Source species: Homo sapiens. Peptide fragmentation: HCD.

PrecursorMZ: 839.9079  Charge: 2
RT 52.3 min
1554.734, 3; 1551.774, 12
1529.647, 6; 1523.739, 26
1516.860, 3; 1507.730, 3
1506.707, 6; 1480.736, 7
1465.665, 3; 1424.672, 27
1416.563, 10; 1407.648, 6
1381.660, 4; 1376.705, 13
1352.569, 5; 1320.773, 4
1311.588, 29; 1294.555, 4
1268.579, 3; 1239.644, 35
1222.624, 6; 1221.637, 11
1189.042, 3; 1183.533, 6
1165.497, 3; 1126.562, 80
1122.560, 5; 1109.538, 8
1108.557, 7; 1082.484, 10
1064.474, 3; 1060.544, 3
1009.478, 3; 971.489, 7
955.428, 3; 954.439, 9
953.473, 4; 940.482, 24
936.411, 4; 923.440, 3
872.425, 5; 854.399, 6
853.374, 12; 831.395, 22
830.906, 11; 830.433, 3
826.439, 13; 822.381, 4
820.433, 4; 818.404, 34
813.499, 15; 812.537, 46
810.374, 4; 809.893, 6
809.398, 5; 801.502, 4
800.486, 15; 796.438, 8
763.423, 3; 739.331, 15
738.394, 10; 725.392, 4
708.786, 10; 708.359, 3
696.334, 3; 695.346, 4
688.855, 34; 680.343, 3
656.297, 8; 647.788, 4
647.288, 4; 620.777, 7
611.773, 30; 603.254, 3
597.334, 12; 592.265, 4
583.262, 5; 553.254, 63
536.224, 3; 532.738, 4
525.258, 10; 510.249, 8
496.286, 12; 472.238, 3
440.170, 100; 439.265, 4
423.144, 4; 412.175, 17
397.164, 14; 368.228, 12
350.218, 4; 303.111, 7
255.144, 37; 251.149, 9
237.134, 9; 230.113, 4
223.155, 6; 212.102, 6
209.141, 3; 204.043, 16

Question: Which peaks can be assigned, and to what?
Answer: 204.04: b1, 212.10: internal TQ-H2O, 223.16: internal HI-CO, 230.11: internal TQ, 237.13: y2-H2O, 251.15: internal HI, 255.14: y2, 303.11: b2, 350.22: y3-H2O, 368.23: y3, 412.18: a3, 439.27: y4, 440.17: b3, 496.29: y5, 525.26: a4, 532.74: b8-H2O++, 553.25: b4, 583.26: b9-H2O++, 592.27: b9++, 597.33: y6, 611.77: b10-H2O++, 620.78: b10++, 647.29: b11-H2O++, 647.79: b11-NH3++, 656.30: b11++, 680.34: y12-NH3++, 688.86: y12++, 708.36: y7-NH3, 725.39: y7, 738.39: y13++, 739.33: b5, 826.44: y8, 830.91: precursor-H2O++, 831.40: precursor-NH3++, 853.37: b6, 936.41: b7-H2O, 940.48: y9, 1064.47: b8-H2O, 1082.48: b8, 1108.56: y10-H2O, 1109.54: y10-NH3, 1126.56: y10, 1183.53: b9, 1221.64: y11-H2O, 1222.62: y11-NH3, 1239.64: y11, 1294.56: b11-NH3, 1311.59: b11, 1376.71: y12, 1407.65: b12-NH3, 1424.67: b12, 1506.71: b13-NH3, 1523.74: b13

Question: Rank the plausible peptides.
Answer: [+43.0058]-C[+57.0215]VHIWNTQTGALVH
Match probability: 99%

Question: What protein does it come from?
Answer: F-box-like/WD repeat-containing protein TBL1XR1 (TBL1XR1, Q9BZK7), residues 465 to 478.

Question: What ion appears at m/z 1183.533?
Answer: The ion at m/z 1183.533 is b9, corresponding to the first 9 residues (CVHIWNTQT), charge 1+.

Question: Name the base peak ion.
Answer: For m/z 440.170, the assignment is b3: the first 3 residues (CVH), charge 1+.